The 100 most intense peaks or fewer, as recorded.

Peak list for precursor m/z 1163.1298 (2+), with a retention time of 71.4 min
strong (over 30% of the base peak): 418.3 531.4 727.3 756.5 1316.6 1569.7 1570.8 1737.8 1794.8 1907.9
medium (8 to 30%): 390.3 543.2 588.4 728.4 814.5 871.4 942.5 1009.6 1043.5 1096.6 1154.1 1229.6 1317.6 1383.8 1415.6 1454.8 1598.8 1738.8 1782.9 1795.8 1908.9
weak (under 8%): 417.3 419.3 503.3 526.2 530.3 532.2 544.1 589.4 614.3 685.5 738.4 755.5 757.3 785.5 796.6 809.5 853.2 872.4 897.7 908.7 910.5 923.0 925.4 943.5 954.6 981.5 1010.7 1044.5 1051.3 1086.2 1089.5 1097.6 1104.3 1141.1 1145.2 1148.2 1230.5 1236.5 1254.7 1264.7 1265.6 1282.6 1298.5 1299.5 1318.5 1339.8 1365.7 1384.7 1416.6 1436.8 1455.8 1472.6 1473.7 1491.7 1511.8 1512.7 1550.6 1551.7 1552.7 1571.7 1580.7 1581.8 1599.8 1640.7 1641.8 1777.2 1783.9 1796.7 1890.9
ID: (+304.21)-LLGPAPGVSWTAGSP(+15.99)APAEAR (confidence 90%)
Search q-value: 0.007 | Taxon: Homo sapiens | Precursor neutral mass: 2324.245 Da
What each peak is: y5 (543.2), y6 (614.3), y7 (727.3), y8 (814.5), y9 (871.4), y10 (942.5), y11 (1043.5), y12 (1229.6), y13 (1316.6), y14 (1415.6), y15 (1472.6), y16 (1569.7), y16^2 (785.5), y17 (1640.7), y18 (1737.8), y19 (1794.8), y20 (1907.9), y20^2 (954.6), b1 (418.3), b2 (531.4), b3 (588.4), b4 (685.5), b5 (756.5), b7 (910.5), b8 (1009.6), b9 (1096.6), b10 (1282.6), b11 (1383.8), b12 (1454.8), b13 (1511.8), b14 (1598.8), b16 (1782.9), y10-NH3 (925.4), y16-H2O (1551.7), b10-H2O (1264.7), b11-H2O (1365.7), b12-H2O (1436.8), a1 (390.3), a2 (503.3), a8 (981.5), a10 (1254.7), precursor-H2O^2 (1154.1), b1 iso1 (419.3), b2 iso1 (532.2), y5 iso1 (544.1), b3 iso1 (589.4), y7 iso1 (728.4), b5 iso1 (757.3), y9 iso1 (872.4), y10 iso1 (943.5), b8 iso1 (1010.7), y11 iso1 (1044.5), b9 iso1 (1097.6), y12 iso1 (1230.5), b10-H2O iso1 (1265.6), y13 iso1 (1317.6), b11 iso1 (1384.7), y14 iso1 (1416.6), b12 iso1 (1455.8), y15 iso1 (1473.7), b13 iso1 (1512.7), y16 iso1 (1570.8), b14 iso1 (1599.8), y17 iso1 (1641.8), y18 iso1 (1738.8), b16 iso1 (1783.9), y19 iso1 (1795.8), y20 iso1 (1908.9)

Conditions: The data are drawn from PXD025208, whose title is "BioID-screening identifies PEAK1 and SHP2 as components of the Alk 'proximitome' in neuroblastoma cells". Sample source (organism): Homo sapiens. Streptavidin pull-down of biotinylated proteins, on-bead LysC/trypsin digestion, TMTpro 16-plex labelling, high-pH reversed-phase fractionation into 5 fractions; nanoLC C18 on Orbitrap Fusion Lumos, SPS-MS3 reporter quantitation. Experimental condition: strain: neuroblastoma cell line expressing inducible ALK-BirA*; material: cells; extract: streptavidin pull-down of biotinylated proteins. The digesting enzyme was trypsin. Acquisition details: instrument Orbitrap Fusion Lumos, fragmentation CID. Fragment m/z values are accurate only to about 0.5.